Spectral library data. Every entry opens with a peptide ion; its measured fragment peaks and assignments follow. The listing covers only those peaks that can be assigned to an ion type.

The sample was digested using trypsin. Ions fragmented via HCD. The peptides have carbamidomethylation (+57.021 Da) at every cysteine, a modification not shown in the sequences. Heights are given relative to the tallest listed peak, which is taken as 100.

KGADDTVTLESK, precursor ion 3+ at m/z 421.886
120.081 100 b3-H2O++
129.102 70 y1-H2O
130.086 15 y1-NH3
147.113 25 y1
169.096 4 b2-NH3
173.128 38 int TV-CO
187.144 23 int TL-CO
197.127 7 int TL-H2O
201.123 14 int TV
215.138 14 int TL
216.134 6 y2-H2O
217.082 4 int DT
234.145 33 y2
240.132 5 b3-NH3
344.180 5 int TLE
345.175 27 y3-H2O
363.186 18 y3
372.189 10 b4
451.232 6 b9++
469.199 11 b5-H2O
476.273 20 y4
487.215 16 b5
559.315 4 y5-H2O
570.251 30 b6-H2O
577.319 64 y5
588.259 41 b6
676.381 4 y6
Match probability: 0.99

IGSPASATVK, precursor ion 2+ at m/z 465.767
129.102 21 y1-H2O
130.086 4 y1-NH3
141.102 8 int PA-CO
143.118 50 a2
145.061 5 int GS
147.113 19 y1
157.097 9 int SP-CO
167.082 4 int SP-H2O
169.098 3 int PA
171.113 97 b2
173.129 3 int TV-CO
185.091 8 int SP
201.124 3 int TV
238.118 17 int SPA-H2O
246.182 3 y2
256.130 4 int SPA
258.145 20 b3
337.197 100 y7++
347.229 10 y3
371.708 46 y8-H2O++
380.711 19 y8++
400.220 17 y9-H2O++
418.262 5 y4
428.215 4 int PASAT
505.297 30 y5
527.284 3 int PASATV
576.335 46 y6
655.372 5 y7-H2O
673.387 97 y7
742.406 3 y8-H2O
799.427 14 y9-H2O
817.440 94 y9
Match probability: 0.99